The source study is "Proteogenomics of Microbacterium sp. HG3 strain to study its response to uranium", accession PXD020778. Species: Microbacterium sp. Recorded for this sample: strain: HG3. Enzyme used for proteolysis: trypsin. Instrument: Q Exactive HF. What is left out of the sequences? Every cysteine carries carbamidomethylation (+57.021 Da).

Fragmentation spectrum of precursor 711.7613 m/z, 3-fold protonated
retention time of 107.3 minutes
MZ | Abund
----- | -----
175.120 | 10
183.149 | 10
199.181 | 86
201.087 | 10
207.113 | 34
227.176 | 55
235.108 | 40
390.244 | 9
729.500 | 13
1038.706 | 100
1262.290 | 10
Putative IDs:
* LLYAYAEATVPLVTVILRK	60%
Ions assigned: y6 (729.50); y9 (1038.71); b2 (227.18); b3 (390.24); a2 (199.18); AE internal (201.09); YA-CO internal (207.11); YA internal (235.11)